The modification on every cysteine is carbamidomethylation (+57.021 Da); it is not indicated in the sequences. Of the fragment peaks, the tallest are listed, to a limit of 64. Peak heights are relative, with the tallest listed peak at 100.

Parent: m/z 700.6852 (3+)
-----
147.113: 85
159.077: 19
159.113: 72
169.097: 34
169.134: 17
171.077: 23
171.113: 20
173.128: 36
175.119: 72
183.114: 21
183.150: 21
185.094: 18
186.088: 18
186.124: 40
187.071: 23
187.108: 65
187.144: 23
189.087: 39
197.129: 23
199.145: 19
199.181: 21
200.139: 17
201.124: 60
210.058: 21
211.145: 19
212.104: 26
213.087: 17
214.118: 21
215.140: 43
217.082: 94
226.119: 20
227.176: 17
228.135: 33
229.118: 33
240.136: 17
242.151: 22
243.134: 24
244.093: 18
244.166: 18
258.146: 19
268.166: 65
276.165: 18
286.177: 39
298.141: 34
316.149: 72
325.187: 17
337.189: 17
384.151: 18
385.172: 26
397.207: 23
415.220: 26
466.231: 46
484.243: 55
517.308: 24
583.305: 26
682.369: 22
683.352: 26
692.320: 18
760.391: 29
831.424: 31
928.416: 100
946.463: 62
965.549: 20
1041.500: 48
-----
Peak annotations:
175.119: y1+ +R
276.165: y2+ +T
517.308: y4+ +QL
760.391: y6+ +NE
831.424: y7+ +A
946.463: y8+ +D
214.118: b2+ +NV
928.416: b8+
1041.500: b9+ +L
186.124: a2+
Call: NVQREADDLLDANEQLTR
Est. probability: 99%
Mods: none
Elemental formula: C85H142N28O34
Theoretical neutral mass: 2099.0243 Da
Error: +4.5 ppm
Share of listed intensity explained: 21%
Cleavages seen: 9 of 17
Taxon: Caenorhabditis elegans
Measured neutral mass: 2099.034 Da

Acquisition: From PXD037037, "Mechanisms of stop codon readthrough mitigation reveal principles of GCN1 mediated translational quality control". Species listed for the study: Caenorhabditis elegans and Homo sapiens. The proteins were cleaved with trypsin. Spectra were recorded on Q Exactive HF using HCD fragmentation.